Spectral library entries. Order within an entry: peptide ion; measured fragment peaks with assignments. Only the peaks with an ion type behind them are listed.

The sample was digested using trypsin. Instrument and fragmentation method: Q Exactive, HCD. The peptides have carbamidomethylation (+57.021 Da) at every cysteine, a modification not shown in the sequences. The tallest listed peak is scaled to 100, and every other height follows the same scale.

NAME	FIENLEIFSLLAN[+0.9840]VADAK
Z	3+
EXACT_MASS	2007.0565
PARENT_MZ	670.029
m/z (Th)	relative abundance (%)	ion
147.113	38	y1
200.139	16	y2-H2O
201.123	41	y2-NH3
218.150	65	y2
233.165	62	a2
261.160	27	b2
286.139	24	AN[+0.9840]V internal
300.155	15	LAN[+0.9840] internal
333.176	39	y3
339.166	14	IEN-H2O internal
357.176	44	IEN internal
404.214	34	y4
503.283	48	y5
617.329	33	b5
618.306	42	y6
689.345	100	y7
729.343	19	b6-NH3
746.370	35	b6
802.430	70	y8
859.456	17	b7
1002.548	25	y10
P(correct): 0.99

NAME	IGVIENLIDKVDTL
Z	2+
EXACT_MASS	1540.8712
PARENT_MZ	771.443
m/z (Th)	relative abundance (%)	ion
132.102	15	y1
143.118	24	a2
171.112	62	b2
215.139	45	y2-H2O
233.149	31	y2
270.181	100	b3
343.197	14	DKV internal
357.176	34	IEN internal
399.222	24	GVIE internal
456.281	14	IDKV internal
470.261	19	IENL internal
575.338	20	y5
609.322	16	b6-NH3
690.366	26	y6
722.406	15	b7-NH3
803.450	24	y7
1030.575	15	y9
1159.614	17	y10
P(correct): 0.99

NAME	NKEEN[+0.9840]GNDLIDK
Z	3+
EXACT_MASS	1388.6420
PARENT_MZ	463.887
m/z (Th)	relative abundance (%)	ion
102.055	11	Imm-E
129.102	50	y1-H2O
130.086	29	y1-NH3
145.061	8	N[+0.9840]G-CO internal
147.113	61	y1
172.072	5	GN internal
173.055	4	N[+0.9840]G internal
201.123	13	DL-CO internal
225.134	4	b2-H2O
226.118	18	b2-NH3
229.118	13	DL internal
230.077	7	ND internal
243.145	13	b2
244.129	10	y2-H2O
245.113	7	y2-NH3
262.139	100	y2
287.098	7	N[+0.9840]GN internal
342.202	3	DLI internal
343.161	7	NDL internal
354.177	9	b3-H2O
355.160	9	b3-NH3
372.187	13	b3
375.223	71	y3
402.126	5	N[+0.9840]GND internal
483.221	4	b4-H2O
484.202	4	b4-NH3
488.308	20	y4
501.230	10	b4
598.246	3	b5-H2O
603.334	23	y5
616.258	4	b5
673.279	5	b6
700.349	4	y6-NH3
717.378	9	y6
757.373	7	y7-NH3
774.397	7	y7
884.338	3	b8-H2O
885.325	5	b8-NH3
902.348	8	b8
P(correct): 0.99